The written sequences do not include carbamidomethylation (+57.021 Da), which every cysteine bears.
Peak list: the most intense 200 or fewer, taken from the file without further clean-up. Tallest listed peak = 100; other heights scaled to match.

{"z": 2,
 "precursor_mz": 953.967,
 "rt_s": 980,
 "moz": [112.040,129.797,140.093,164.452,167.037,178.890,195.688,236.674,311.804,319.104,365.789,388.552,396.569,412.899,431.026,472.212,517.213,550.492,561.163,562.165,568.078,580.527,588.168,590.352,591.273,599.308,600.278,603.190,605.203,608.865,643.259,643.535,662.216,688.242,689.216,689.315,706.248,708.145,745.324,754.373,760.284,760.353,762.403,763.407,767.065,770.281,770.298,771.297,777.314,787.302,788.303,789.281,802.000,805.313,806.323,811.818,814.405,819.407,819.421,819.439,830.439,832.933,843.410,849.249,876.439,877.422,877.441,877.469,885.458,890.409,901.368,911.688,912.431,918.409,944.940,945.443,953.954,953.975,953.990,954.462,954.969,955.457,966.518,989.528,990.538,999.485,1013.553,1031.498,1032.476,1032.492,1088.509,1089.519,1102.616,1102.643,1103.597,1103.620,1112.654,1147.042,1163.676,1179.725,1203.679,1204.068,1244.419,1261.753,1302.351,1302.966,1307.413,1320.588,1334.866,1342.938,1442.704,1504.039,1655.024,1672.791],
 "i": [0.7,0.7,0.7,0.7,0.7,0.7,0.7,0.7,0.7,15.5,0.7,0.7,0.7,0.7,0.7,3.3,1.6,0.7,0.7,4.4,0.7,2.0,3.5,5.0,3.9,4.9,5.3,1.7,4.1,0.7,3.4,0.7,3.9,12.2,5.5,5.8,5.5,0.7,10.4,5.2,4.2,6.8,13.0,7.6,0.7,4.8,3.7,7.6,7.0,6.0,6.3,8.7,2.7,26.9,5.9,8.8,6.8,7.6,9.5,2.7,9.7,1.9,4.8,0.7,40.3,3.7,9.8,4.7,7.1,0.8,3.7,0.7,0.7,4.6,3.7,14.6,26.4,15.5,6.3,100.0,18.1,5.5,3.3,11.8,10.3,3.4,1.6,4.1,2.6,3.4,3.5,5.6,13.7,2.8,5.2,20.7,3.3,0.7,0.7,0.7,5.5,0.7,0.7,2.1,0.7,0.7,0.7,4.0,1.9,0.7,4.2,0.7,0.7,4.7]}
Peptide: SCAN[+0.9840]GNTVIIGGGDTATVAK (0.95)
Formula: C77H131N23O31S
Theoretical neutral mass: 1905.9102 Da
Intensity explained: 38%
Bonds covered: 10 of 19
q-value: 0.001
Organism: Pichia kluyveri
Residues whose order the peaks leave open: S1-C2, N4-N6, G13-D14, T15-K20
Peak assignments: 876.439: y10; 805.313: b8; 319.104: b3; 945.443: p-NH3²⁺; 1102.616: y12; 762.403: y8; 688.242: b7-H2O; 989.528: y11; 990.538: y11 iso1; 877.441: y10 iso1; 830.439: y18²⁺; 819.421: y9; 763.407: y8 iso1; 788.303: b8-NH3; 787.302: b8-H2O; 806.323: b8 iso1; 689.216: b7-NH3; 706.248: b7; 590.352: y6; 918.409: b9; 605.203: b6; 1031.498: b10; 901.368: b9-NH3; 944.940: p-H2O²⁺; 588.168: b6-NH3; 1088.509: b11; 890.409: a9

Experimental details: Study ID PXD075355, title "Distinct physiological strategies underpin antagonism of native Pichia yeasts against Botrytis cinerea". Species listed for the study: Pichia kudriavzevii and Pichia kluyveri. Recorded for this sample: material: cells from culture; treatment: mono-culture. Proteolytic enzyme: trypsin. Run on timsTOF Pro.